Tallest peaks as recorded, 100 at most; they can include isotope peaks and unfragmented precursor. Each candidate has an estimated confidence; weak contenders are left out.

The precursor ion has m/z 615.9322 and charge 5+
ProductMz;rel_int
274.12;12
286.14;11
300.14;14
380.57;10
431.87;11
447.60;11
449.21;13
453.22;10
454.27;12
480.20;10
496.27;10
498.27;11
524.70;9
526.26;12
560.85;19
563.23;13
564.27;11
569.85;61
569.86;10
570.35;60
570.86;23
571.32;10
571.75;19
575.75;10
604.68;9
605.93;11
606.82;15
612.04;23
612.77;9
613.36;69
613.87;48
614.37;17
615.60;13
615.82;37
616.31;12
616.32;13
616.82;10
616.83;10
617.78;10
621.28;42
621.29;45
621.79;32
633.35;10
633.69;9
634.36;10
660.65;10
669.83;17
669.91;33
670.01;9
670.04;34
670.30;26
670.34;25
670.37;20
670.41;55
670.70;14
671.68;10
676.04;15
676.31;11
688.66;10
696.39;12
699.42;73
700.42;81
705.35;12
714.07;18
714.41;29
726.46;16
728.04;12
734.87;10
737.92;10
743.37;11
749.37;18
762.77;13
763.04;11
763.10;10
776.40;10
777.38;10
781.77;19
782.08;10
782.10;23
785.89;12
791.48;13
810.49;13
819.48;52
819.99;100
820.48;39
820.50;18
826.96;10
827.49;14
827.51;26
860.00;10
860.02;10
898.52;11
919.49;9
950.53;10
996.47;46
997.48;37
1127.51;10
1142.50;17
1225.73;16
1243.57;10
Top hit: VYLRDEYGMNPVGEILSPTLKPELGRK with an M+1 precursor
Conf.: 55%
Alternatives: VYLRDEYGMN[+0.9840]PVGEILSPTLKPELGRK (30%)
From protein: 50S ribosomal protein L3 (NEF87_002719, A0ABY6HSF2)
Taxon: Candidatus Lokiarchaeum
What each peak is under the best match: y10-H2O(2+) 560.85 | b9(2+) 564.27 | y10(2+) 569.85 | y10(2+) 13C 570.35 | y10(2+) 13C2 570.86 | y17(3+) 612.04 | b10-NH3(2+) 612.77 | y11(2+) 613.36 | y11(2+) 13C 613.87 | y11(2+) 13C2 614.37 | b10(2+) 621.29 | b10(2+) 13C 621.79 | b11(2+) 669.83 | y12(2+) 669.91 | y6 699.42 | y6 13C 700.42 | y13(2+) 726.46 | b6 776.40 | y7-NH3 810.49 | y15(2+) 819.48 | y15(2+) 13C 819.99 | y15(2+) 13C2 820.50 | y7 827.51 | y16-H2O(2+) 860.02 | b8 996.47 | b8 13C 997.48 | b9 1127.51 | y11 1225.73

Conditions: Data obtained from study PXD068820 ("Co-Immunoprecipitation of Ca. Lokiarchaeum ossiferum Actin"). The material is from Candidatus Lokiarchaeum ossiferum. The sample: material: formaldehyde-crosslinked cell lysate; treatment: anti-Lokiactin antibody pull-down; extract: immunoprecipitation, on-bead digest. Proteolytic enzyme: trypsin. The instrument was timsTOF HT.